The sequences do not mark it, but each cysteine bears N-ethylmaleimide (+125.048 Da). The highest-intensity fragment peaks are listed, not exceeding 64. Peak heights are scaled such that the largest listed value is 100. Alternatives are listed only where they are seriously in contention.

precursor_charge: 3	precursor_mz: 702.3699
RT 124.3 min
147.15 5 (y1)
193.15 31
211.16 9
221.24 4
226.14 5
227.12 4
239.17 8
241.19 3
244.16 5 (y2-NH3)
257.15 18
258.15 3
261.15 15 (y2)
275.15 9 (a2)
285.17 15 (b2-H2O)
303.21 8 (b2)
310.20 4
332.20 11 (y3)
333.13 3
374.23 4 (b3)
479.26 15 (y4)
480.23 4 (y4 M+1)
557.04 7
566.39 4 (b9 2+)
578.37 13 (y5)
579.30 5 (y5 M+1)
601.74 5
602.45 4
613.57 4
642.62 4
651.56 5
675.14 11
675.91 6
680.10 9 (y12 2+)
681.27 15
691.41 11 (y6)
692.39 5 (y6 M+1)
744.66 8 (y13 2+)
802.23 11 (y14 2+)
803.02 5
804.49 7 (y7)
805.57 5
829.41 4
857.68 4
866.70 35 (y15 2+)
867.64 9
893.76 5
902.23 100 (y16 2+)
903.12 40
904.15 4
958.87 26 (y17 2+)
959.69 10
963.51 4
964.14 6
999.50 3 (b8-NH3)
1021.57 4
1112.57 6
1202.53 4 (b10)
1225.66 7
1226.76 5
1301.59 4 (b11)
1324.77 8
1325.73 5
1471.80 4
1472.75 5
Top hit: [+42.0106]-M[+15.9949]LAEDELRDAVLLVFANK [85%]
Modifications: acetylation on the N-terminus and oxidation on M1
Formula: C93H153N23O30S
Calculated mass: 2104.0874 Da
Mass error: +0.2 ppm
Bond coverage: 15 of 17
Residues the ladder does not order: L7-D9

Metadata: Organisms in this study: Homo sapiens and Mus musculus. In situ TCA precipitation, lysis with NEM thiol blocking, acetone re-precipitation, in-gel trypsin digestion; C18 nanoLC 130-min gradient, Orbitrap Fusion Lumos with FAIMS (-40/-55/-70 V), DDA with HCD and ion-trap MS2. Sample details: extract: in-gel tryptic digest. Digestion enzyme: trypsin. Fragment spectra were generated by HCD and measured on Orbitrap Fusion Lumos. Fragment m/z values are accurate only to about 0.5.